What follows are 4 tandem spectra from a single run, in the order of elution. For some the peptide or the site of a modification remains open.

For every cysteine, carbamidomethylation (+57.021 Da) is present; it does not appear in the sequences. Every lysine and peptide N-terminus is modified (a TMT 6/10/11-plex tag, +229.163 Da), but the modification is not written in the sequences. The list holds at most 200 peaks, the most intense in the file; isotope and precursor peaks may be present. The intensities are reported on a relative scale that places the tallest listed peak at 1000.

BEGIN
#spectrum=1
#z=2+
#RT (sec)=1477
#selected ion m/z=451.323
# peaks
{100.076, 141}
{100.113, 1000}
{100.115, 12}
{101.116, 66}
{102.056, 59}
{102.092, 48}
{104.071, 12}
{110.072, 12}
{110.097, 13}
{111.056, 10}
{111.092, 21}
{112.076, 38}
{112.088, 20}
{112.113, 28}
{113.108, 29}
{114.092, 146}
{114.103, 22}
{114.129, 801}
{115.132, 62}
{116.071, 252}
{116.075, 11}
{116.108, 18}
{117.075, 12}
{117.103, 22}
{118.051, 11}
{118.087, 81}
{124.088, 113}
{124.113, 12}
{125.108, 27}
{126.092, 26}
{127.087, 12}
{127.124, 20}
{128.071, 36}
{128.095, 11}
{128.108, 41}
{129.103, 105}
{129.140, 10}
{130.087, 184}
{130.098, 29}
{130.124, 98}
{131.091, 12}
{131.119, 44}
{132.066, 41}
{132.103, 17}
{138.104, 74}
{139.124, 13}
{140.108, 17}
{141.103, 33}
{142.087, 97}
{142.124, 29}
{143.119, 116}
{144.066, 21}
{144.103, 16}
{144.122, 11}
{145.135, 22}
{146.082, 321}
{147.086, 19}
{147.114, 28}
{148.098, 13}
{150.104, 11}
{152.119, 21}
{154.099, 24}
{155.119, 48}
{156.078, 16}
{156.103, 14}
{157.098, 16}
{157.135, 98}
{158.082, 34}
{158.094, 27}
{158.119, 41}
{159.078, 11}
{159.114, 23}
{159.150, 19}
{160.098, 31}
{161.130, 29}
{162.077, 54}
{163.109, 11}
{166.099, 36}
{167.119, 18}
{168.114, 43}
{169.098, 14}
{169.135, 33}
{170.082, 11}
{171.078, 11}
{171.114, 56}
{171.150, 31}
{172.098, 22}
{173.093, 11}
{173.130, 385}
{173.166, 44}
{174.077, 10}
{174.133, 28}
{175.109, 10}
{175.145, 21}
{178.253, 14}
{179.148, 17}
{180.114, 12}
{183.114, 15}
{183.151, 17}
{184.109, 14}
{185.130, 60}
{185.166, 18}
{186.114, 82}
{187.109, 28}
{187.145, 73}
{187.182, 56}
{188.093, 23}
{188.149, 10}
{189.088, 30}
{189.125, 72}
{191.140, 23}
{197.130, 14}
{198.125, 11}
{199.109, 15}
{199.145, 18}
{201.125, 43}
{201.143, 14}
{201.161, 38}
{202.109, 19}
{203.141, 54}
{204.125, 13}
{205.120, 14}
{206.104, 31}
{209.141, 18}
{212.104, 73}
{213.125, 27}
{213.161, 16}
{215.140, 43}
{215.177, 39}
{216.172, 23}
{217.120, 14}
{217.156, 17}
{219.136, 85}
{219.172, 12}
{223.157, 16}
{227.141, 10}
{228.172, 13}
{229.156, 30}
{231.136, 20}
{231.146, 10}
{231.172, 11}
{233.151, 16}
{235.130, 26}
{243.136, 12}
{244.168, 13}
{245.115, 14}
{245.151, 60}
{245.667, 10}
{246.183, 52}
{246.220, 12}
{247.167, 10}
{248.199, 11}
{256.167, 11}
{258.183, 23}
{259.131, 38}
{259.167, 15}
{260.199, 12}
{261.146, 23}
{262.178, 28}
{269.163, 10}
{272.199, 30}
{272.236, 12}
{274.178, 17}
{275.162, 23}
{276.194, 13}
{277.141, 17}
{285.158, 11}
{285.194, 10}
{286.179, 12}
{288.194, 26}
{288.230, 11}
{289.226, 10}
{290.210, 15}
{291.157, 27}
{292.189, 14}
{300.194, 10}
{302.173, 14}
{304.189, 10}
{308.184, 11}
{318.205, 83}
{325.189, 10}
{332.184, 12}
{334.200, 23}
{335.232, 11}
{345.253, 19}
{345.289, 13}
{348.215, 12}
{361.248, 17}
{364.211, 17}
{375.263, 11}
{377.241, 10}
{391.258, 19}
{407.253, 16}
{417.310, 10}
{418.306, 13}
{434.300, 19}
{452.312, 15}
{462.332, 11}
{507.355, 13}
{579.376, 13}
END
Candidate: no reliable match

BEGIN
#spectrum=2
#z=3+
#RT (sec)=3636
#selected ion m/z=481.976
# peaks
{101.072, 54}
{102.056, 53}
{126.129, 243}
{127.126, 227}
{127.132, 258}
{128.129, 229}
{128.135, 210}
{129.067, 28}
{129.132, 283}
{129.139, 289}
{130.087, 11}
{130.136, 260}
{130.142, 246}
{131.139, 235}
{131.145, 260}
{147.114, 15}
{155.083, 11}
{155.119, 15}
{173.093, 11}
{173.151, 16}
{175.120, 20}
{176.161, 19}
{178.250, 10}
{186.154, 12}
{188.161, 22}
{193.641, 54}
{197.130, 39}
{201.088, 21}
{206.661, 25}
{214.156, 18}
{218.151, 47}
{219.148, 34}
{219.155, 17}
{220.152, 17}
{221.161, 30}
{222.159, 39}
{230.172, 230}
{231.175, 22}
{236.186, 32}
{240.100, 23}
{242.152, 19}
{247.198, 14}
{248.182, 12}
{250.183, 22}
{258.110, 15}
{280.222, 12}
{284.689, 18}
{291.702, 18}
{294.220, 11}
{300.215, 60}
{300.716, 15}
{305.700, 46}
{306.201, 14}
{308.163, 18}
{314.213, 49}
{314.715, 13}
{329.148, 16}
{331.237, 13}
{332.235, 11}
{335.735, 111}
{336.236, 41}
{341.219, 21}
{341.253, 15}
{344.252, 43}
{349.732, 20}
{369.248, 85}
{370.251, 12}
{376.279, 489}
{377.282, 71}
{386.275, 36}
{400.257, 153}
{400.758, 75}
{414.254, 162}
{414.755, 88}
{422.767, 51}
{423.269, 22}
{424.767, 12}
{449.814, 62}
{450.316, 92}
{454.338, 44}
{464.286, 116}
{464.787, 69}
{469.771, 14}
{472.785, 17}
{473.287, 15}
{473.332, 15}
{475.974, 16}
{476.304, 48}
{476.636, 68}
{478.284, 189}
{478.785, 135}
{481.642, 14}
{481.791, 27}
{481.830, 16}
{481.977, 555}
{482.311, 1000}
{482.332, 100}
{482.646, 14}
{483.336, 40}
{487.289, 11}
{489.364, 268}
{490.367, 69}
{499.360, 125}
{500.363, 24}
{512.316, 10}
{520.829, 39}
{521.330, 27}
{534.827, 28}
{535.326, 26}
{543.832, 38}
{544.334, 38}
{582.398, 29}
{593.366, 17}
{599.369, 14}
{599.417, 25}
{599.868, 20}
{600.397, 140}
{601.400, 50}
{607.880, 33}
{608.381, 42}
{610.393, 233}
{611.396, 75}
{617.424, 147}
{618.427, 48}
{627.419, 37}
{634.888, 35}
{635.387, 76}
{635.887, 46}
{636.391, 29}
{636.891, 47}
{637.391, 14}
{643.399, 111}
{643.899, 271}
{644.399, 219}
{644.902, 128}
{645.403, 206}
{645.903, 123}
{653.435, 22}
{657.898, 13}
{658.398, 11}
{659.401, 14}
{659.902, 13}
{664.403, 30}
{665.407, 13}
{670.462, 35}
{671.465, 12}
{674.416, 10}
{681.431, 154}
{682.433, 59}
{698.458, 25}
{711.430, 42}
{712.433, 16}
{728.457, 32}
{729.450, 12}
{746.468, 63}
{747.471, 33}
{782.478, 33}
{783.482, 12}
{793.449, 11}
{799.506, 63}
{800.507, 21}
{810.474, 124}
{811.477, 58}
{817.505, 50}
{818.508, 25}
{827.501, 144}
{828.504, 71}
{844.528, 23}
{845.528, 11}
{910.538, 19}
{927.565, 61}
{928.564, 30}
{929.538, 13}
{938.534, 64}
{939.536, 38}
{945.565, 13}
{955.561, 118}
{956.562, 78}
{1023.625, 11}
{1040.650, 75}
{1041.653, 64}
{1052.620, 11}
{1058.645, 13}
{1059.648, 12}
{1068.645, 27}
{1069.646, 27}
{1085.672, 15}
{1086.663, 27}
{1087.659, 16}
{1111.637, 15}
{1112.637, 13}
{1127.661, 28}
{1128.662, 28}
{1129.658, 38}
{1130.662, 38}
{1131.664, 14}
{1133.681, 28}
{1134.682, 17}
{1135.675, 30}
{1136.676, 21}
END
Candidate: unassigned

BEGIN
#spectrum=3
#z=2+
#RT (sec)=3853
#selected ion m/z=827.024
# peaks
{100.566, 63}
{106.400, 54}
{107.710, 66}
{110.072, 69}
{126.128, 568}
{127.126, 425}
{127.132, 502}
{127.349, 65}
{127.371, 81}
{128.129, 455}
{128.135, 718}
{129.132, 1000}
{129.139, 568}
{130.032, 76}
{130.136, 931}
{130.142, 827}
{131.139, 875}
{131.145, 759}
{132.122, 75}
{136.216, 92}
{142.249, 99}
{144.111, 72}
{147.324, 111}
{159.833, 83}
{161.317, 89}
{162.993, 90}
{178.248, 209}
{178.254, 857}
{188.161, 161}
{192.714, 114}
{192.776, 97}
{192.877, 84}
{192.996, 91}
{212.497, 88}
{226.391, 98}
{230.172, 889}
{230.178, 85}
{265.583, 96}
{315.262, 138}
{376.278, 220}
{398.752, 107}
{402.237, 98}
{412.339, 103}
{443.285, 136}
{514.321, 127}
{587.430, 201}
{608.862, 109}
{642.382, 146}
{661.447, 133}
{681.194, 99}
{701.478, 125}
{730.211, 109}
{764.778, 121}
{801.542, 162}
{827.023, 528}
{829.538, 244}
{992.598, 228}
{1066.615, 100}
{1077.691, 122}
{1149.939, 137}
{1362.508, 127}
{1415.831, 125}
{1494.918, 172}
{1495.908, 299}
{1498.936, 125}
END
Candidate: KNQYLTAK
Posterior probability: 45%
Alternatives: other [55%]
Labelled peaks:
reporter ion	129.132
reporter ion	130.136
tag ion	230.172
reporter ion	131.139
reporter ion	130.142
reporter ion	131.145
reporter ion	128.135
reporter ion	126.128
reporter ion	129.139
parent^2	827.023
reporter ion	127.132
reporter ion	128.129
reporter ion	127.126
b3	829.538
b4	992.598
y1	376.278
b1	587.430
a3	801.542
y4	661.447
b2	701.478
y7	1066.615

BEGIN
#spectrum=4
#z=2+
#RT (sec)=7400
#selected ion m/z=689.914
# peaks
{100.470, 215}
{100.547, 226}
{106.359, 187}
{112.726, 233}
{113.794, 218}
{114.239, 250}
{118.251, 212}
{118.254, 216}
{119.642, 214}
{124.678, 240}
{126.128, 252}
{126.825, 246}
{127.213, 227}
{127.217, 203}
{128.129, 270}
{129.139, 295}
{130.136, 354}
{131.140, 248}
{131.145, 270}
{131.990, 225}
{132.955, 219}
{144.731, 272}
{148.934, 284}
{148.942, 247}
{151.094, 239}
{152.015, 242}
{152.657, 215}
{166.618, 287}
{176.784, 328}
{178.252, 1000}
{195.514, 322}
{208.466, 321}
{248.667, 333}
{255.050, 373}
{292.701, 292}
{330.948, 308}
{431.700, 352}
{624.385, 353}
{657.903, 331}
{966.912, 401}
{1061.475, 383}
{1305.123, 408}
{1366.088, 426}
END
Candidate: none found

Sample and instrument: The specimen is from Desulfitobacterium hafniense DCB-2. Sample conditions: strain: DCB-2; material: cells; extract: OFF-Gel peptide fraction; fraction: 12. Protein digestion was performed with trypsin. Spectra were acquired by HCD fragmentation; the instrument was Orbitrap Fusion Lumos.